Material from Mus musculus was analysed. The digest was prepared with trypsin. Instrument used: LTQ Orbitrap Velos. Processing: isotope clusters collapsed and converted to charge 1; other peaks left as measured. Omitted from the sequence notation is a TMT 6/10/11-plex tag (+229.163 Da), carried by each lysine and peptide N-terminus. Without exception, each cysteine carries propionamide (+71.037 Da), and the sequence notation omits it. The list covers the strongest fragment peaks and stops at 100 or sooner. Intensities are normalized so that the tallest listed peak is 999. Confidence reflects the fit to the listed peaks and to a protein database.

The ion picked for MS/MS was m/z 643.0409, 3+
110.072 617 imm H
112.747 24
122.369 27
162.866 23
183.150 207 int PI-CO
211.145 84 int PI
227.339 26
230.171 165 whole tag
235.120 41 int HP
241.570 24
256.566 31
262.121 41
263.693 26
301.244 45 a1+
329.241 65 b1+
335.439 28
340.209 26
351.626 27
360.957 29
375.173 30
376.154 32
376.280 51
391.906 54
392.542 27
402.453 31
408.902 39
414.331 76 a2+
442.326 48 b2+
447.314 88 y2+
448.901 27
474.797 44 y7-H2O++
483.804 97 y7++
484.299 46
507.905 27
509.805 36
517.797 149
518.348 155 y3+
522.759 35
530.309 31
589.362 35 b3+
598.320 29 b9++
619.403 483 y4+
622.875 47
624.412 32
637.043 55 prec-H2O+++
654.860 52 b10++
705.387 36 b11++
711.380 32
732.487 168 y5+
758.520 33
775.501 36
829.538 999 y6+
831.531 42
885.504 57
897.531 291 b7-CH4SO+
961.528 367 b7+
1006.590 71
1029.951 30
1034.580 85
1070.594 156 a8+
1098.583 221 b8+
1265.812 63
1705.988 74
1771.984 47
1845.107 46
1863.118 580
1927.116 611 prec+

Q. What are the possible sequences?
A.
  VIM(ox)VTGDHPITAKA (confidence 0.99)